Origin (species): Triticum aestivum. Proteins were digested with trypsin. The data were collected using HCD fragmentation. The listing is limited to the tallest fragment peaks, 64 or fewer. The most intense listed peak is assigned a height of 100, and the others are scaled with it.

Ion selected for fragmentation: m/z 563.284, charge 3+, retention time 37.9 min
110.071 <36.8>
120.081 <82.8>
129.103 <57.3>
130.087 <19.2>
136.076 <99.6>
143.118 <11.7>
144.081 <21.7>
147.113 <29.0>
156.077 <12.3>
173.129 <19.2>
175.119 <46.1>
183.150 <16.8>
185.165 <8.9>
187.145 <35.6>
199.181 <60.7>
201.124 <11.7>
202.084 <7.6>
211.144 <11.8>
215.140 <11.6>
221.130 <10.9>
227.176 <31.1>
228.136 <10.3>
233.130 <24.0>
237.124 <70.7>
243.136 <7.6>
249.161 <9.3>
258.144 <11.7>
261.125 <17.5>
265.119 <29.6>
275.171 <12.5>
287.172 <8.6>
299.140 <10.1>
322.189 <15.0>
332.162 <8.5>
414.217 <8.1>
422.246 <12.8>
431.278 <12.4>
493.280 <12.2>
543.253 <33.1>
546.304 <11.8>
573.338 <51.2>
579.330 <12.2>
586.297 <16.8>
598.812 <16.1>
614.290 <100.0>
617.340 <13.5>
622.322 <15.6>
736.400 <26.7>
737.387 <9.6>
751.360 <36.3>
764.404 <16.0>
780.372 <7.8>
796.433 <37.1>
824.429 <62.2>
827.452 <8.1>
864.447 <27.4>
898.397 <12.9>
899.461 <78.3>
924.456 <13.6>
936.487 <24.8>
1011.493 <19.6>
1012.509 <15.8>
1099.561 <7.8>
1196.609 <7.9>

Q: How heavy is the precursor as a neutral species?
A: (m/z − 1.00728) × 3 = 1686.830 Da.

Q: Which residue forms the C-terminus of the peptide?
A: That is lysine (K).

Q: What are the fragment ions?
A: 147.113 is y(1)+ +K, 431.278 is y(4)+ +AGR, 546.304 is y(5)+ +D, 617.340 is y(6)+ +A, 764.404 is y(7)+ +F, 936.487 is y(9)+ +AT, 1099.561 is y(10)+ +Y, 1196.609 is y(11)+ +P, 598.812 is y(11)++, 265.119 is b(2)+ +TY, 924.456 is b(8)+, 129.103 is y(1)-H2O+, 130.087 is y(1)-NH3+, 237.124 is a(2)+, 332.162 is internal PYA, 120.081 is immonium F, 136.076 is immonium Y

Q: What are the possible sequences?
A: TYINPYATFADAGRK (confidence 99%)

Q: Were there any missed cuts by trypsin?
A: missed=1; after R14.